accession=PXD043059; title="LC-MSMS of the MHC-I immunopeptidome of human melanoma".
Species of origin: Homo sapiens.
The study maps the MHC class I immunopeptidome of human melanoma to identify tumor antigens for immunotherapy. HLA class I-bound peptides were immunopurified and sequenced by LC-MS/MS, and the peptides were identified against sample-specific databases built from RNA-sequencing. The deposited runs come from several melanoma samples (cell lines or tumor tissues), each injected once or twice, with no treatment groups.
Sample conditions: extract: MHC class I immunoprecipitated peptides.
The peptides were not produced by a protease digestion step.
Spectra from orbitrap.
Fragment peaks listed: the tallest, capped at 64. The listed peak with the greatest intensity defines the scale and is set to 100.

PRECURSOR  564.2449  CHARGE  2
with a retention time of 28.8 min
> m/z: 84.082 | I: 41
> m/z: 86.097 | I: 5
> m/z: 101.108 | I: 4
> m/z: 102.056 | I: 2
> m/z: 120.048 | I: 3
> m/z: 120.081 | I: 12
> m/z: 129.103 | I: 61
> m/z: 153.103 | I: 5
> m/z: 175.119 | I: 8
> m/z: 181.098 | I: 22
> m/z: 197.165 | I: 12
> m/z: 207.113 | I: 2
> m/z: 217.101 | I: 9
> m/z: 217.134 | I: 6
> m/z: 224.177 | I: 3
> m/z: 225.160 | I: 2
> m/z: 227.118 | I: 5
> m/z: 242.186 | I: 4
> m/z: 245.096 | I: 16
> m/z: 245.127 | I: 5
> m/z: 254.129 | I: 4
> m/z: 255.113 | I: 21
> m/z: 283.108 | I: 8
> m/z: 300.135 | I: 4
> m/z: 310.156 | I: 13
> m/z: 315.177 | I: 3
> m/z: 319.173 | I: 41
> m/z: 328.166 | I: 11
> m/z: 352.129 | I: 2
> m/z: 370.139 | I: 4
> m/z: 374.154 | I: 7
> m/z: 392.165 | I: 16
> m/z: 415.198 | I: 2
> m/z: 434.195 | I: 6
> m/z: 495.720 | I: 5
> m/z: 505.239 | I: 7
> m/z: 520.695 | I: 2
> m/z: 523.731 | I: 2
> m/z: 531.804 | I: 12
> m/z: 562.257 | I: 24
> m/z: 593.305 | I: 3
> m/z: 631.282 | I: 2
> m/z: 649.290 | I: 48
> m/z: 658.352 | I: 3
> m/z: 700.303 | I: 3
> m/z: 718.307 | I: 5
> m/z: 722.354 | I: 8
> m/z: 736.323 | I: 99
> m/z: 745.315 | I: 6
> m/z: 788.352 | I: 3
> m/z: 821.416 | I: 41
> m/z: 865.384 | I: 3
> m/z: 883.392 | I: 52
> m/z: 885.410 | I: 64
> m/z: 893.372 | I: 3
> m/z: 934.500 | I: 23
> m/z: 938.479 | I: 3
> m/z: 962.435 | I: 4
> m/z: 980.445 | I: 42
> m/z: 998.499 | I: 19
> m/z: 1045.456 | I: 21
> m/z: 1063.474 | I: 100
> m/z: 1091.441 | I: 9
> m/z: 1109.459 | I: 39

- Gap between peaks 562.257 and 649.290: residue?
  Gap: 87.033 | Match: serine (S) | Residue mass: 87.032

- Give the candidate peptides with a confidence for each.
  {"M[Oxidation]PFSSGADGSR": "confident, 99%"}

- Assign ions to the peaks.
    120.048 a1
  120.081 imm(F)
  175.119 y1
  181.098 b2-CH4SO
  217.101 a2
  245.096 b2
  245.127 y2-NH3
  319.173 y3
  328.166 b3-CH4SO
  374.154 b3-H2O
  392.165 b3
  415.198 b4-CH4SO
  505.239 y5
  562.257 y6
  631.282 y7-H2O
  649.290 y7
  718.307 y8-H2O
  736.323 y8
  745.315 b8-CH4SO
  865.384 y9-H2O
  883.392 y9
  962.435 y10-H2O
  980.445 y10

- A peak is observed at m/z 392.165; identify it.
  The ion observed at m/z 392.165 is b3. It represents the first 3 residues (MPF), charge 1+.

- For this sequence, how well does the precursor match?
  By calculation the m/z is 564.2429, which means an error of +3.5 ppm.

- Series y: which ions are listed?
  y1, y3, y5, y6, y7, y8, y9 and y10.

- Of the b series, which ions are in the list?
  b2 and b3.